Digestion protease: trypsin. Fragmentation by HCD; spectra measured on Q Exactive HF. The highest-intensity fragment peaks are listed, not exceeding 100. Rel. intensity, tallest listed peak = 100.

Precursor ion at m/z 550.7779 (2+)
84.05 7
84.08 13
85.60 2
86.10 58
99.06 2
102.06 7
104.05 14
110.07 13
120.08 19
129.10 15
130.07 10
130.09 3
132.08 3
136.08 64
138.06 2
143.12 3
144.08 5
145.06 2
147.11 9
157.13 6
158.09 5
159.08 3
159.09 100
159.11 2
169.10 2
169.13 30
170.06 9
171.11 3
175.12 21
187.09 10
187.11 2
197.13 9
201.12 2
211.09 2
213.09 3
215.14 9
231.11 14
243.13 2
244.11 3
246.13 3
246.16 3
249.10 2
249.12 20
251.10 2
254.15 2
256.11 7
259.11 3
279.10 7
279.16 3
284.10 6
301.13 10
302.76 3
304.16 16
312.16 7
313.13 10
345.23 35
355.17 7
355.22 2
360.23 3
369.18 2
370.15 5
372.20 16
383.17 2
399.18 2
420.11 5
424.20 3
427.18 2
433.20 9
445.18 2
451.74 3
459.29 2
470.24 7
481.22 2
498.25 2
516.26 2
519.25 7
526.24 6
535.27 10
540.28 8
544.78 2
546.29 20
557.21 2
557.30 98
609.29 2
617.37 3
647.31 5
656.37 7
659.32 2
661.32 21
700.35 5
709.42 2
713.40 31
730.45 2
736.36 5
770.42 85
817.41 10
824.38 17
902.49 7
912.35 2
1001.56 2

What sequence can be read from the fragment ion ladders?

Converting the precursor at m/z 550.7779 (2+) to neutral mass gives 1099.541 Da.

For the y series, read from the C-terminus and start from water plus a proton (19.018):
y1 175.12: +156.10 = R
y2 246.16: +71.04 = A
y3 345.23: +99.07 = V
y5 557.30: +212.07 = a mass that would fit D + P
y6 656.37: +99.07 = V
y7 713.40: +57.03 = G
y8 770.42: +57.02 = G
MH+ exceeds the last y ion by 330.13, corresponding to a gap, not read here

b series from the N-terminal end, starting value H+ (1.007):
b2 145.06: +144.05 = a mass that would fit G + S
b? 445.18: +300.12 = a mass that would fit H + Y, or N + W

Across the two ladders, b 145.06 to the complement of y 770.42: 186.08 = W

That gives [144.05 Da]WGGV[212.07 Da]VAR; these steps do not settle the rest.

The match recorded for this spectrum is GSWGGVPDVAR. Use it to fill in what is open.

144.05 = GS (calculated 144.053)
212.07 = PD (calculated 212.080)
Peptide mass: 1099.541 Da (calculated).

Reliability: 99%
Interpreted peaks: 159.09 -> imm W, 557.30 -> y5, 770.42 -> y8, 345.23 -> y3, 713.40 -> y7, 169.13 -> internal-VP-CO, 175.12 -> y1, 301.13 -> internal-WGG, 313.13 -> b3-H2O, 197.13 -> internal-VP, 540.28 -> y5-NH3, 470.24 -> y9-NH3 2+, 656.37 -> y6, 312.16 -> internal-VPD, 526.24 -> b6-H2O, 370.15 -> b4-H2O, 158.09 -> y1-NH3, 213.09 -> internal-PD, 279.16 -> y5 2+, 171.11 -> internal-VA, 246.16 -> y2, 244.11 -> internal-WG, 143.12 -> internal-VA-CO, 369.18 -> internal-GVPD, 145.06 -> b2, 254.15 -> internal-GVP, 427.18 -> b5-H2O, 445.18 -> b5